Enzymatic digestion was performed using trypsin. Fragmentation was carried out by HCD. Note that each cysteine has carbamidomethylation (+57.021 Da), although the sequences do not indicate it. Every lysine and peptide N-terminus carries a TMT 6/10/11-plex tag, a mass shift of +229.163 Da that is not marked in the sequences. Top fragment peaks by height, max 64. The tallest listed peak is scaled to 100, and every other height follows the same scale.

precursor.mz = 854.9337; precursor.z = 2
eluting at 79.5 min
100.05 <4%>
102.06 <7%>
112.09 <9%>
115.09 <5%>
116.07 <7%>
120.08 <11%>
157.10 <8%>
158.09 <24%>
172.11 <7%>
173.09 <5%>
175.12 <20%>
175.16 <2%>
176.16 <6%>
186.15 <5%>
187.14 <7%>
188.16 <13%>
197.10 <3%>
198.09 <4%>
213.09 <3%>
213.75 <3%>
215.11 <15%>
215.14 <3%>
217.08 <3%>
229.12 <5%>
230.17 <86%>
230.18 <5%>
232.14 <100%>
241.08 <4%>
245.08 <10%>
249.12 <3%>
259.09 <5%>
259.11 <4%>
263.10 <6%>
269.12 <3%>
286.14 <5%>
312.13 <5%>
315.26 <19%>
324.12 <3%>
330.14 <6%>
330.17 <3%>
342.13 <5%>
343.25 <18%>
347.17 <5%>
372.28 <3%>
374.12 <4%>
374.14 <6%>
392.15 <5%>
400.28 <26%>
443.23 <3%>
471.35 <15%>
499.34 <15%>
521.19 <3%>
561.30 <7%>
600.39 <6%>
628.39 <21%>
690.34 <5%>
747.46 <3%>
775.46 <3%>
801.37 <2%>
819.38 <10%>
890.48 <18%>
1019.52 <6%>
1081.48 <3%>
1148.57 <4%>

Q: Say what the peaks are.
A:
175.12,y1 +R
232.14,y2 +G
347.17,y3 +D
561.30,y5 +TL
690.34,y6 +E
819.38,y7 +E
1081.48,y9 +FD
343.25,b1 +L
400.28,b2 +G
499.34,b3 +V
628.39,b4 +E
775.46,b5 +F
890.48,b6 +D
1019.52,b7 +E
1148.57,b8 +E
158.09,y1-NH3
215.11,y2-NH3
330.14,y3-NH3
443.23,y4-NH3
801.37,y7-H2O
315.26,a1
372.28,a2
471.35,a3
600.39,a4
747.46,a5
157.10,internal-GV
187.14,internal-TL-CO
215.14,internal-TL
217.08,internal-DE-CO
229.12,internal-VE
241.08,internal-EE-H2O
245.08,internal-DE
259.09,internal-EE
263.10,internal-FD
286.14,internal-GVE
330.17,internal-TLD
374.12,internal-DEE
374.14,internal-EFD-H2O
392.15,internal-EFD
521.19,internal-EFDE
102.06,E immonium
112.09,R-NH3 immonium
120.08,F immonium
230.17,whole tag

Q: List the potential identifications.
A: LGVEFDEETLDGR (prob. 0.99)

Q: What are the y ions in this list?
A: y1, y2, y3, y5, y6, y7 and y9.

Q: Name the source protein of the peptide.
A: Fatty acid-binding protein, muscle (fabp, Q8INK3), residues 66 to 78.